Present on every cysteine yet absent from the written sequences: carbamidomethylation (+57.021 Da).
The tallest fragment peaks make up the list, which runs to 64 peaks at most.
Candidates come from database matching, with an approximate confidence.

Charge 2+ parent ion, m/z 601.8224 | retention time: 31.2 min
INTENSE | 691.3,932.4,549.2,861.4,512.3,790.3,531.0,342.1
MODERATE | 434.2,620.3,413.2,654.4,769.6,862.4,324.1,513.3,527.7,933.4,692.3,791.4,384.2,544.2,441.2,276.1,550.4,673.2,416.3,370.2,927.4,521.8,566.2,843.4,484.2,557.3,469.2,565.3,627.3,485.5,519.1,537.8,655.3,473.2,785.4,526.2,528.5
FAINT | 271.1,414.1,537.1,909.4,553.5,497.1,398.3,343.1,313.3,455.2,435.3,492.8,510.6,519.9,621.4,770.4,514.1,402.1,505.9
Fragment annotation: 276.1: y2 +KE | 434.2: y4 +GT | 549.2: y5 +N(deam) | 620.3: y6 +A | 691.3: y7 +A | 790.3: y8 +V | 861.4: y9 +A | 932.4: y10 +A | 531.0: y11²⁺ +K | 271.1: b3 +AAK | 342.1: b4 +A | 413.2: b5 +A | 512.3: b6 +V | 654.4: b8 +AA | 927.4: b11 +N(deam)GT | 324.1: b4-H2O | 565.3: b7-H2O | 909.4: b11-H2O | 566.2: y12²⁺ or b7-NH3 | 414.1: b5 isotope | 435.3: y4 isotope | 513.3: b6 isotope | 621.4: y6 isotope | 655.3: b8 isotope | 692.3: y7 isotope | 791.4: y8 isotope | 862.4: y9 isotope | 933.4: y10 isotope
Peptide matches:
1) AAKAAVAAN(deam)GTKE: 99%
Mods: deamidation on N9 | Explained intensity: 71% | Backbone bonds with an ion: 9 of 12 | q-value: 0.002 | Species: Schizosaccharomyces pombe

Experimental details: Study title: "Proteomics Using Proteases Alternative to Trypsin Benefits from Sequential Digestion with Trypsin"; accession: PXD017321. Taxonomy: Schizosaccharomyces pombe OY26. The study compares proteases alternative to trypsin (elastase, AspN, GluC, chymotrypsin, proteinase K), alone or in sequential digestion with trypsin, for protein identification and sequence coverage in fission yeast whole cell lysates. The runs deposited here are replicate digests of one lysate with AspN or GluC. Recorded for this sample: strain: oy26; material: whole cell lysate; extract: in-gel digest with GluC. Proteins were digested with Glu-C. Tandem mass spectra were obtained on LTQ Orbitrap Elite by means of CID fragmentation. Expect fragment mass errors of up to 0.5 m/z.